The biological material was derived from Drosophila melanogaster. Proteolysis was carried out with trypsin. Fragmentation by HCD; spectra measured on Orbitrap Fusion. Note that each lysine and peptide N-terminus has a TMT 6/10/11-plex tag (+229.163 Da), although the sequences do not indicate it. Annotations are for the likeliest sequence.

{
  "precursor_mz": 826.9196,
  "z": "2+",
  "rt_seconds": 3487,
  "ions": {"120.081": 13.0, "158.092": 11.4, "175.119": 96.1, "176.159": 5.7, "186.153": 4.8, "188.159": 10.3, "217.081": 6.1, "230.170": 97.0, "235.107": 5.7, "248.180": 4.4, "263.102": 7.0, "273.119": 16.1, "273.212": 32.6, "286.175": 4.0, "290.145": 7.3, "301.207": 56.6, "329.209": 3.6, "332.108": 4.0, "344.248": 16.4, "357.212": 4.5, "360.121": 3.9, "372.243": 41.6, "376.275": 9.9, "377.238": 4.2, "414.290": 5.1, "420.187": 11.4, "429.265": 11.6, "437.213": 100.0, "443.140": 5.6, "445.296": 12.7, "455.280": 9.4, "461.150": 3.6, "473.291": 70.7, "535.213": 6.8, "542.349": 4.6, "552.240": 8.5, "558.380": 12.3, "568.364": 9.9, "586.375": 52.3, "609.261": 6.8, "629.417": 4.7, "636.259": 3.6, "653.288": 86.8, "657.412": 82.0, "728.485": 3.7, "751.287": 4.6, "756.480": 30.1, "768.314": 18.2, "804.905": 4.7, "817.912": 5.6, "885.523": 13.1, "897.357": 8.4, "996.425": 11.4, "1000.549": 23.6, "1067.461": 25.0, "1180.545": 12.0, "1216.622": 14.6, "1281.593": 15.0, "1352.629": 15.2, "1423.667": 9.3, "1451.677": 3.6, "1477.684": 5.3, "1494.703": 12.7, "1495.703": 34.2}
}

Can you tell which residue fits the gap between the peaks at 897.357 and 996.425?
The match is valine (V): gap 99.068, residue mass 99.068.

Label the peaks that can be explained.
* 175.119 = y1 +R
* 290.145 = y2 +D
* 437.213 = y3 +F
* 552.240 = y4 +D
* 653.288 = y5 +T
* 768.314 = y6 +D
* 897.357 = y7 +E
* 996.425 = y8 +V
* 1067.461 = y9 +A
* 1180.545 = y10 +I
* 1281.593 = y11 +T
* 1352.629 = y12 +A
* 301.207 = b1 +A
* 372.243 = b2 +A
* 473.291 = b3 +T
* 586.375 = b4 +I
* 657.412 = b5 +A
* 756.480 = b6 +V
* 885.523 = b7 +E
* 1000.549 = b8 +D
* 1216.622 = b10 +TD
* 158.092 = y1-NH3
* 273.119 = y2-NH3
* 420.187 = y3-NH3
* 535.213 = y4-NH3
* 636.259 = y5-NH3
* 751.287 = y6-NH3
* 455.280 = b3-H2O
* 568.364 = b4-H2O
* 273.212 = a1
* 344.248 = a2
* 445.296 = a3
* 558.380 = a4
* 629.417 = a5
* 728.485 = a6
* 817.912 = p-H2O 2+
* 217.081 = DT internal
* 235.107 = DF-CO internal
* 263.102 = DF internal
* 286.175 = ATI internal
* 332.108 = DTD internal
* 357.212 = ATIA internal
* 461.150 = EDTD internal
* 120.081 = imm. F
* 230.170 = intact tag

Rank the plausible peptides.
AATIAVEDTDFDR
Probability correct: 0.99

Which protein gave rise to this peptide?
CIN85 and CD2AP related, isoform J (cindr, A0A0B4KI34), residues 631 to 643.